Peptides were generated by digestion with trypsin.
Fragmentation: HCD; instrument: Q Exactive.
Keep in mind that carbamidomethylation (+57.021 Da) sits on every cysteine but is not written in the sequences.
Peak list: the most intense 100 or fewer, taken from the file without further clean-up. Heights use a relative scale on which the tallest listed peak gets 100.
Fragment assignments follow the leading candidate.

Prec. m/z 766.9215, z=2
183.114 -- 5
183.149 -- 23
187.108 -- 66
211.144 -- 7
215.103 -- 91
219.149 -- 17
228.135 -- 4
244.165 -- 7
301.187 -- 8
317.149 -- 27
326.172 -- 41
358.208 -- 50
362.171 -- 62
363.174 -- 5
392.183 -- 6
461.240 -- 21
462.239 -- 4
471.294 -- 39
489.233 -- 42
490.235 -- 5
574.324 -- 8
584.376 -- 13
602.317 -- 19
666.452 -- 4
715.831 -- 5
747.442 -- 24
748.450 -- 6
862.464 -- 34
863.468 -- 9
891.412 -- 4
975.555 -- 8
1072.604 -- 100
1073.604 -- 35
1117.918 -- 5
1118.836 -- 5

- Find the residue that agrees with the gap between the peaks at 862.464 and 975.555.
  The interval measures 113.091 and matches leucine or isoleucine (L/I), residue mass 113.084.

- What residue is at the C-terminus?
  Lysine, i.e. K.

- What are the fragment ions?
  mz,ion
244.165,y2
301.187,y3
358.208,y4
471.294,y5
584.376,y6
747.442,y7
862.464,y8
975.555,y9
1072.604,y10
215.103,b2
362.171,b3
461.240,b4
187.108,a2
183.149,int. PI-CO
211.144,int. PI
228.135,int. IGG
326.172,int. PID
392.183,int. IDY
489.233,int. PIDY
602.317,int. PIDYI
363.174,b3 iso1
462.239,b4 iso1
490.235,int. PIDY iso1
748.450,y7 iso1
863.468,y8 iso1
1073.604,y10 iso1

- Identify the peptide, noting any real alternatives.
  DVFVPIDYIIGGPK (almost certain)

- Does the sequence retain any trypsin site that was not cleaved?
  Missed sites: 0.

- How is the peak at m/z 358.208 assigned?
  m/z 358.208 corresponds to y4, i.e. the last 4 residues (GGPK), charge 1+.

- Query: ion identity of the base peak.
  The ion y10 accounts for m/z 1072.604: the last 10 residues (PIDYIIGGPK), charge 1+.

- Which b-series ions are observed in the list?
  b2, b3 and b4.